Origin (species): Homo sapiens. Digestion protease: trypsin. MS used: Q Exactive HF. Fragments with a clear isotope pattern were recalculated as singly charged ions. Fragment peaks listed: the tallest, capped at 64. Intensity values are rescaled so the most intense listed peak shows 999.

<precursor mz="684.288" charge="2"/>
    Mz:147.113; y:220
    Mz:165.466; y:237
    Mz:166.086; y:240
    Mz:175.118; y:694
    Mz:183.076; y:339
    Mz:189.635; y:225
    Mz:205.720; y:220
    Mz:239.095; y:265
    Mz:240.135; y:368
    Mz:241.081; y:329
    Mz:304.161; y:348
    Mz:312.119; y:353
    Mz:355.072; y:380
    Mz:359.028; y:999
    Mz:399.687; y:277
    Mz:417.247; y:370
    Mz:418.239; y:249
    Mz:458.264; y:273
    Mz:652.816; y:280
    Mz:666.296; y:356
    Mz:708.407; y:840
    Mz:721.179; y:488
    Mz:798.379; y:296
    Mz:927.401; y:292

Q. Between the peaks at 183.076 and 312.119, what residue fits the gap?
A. The separation is 129.043, consistent with glutamate (E) at residue mass 129.043.

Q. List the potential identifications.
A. [Gln->pyro-Glu]-QAEEEDEHLER [99%]

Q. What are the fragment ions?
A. y1 at 175.118; y3 at 417.247; b3 at 312.119; y2 at 304.161; b2 at 183.076; y6 at 798.379; y7 at 927.401; y6++ at 399.687

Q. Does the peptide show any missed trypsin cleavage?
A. None were missed.

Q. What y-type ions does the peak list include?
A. y1, y2, y3, y6 and y7.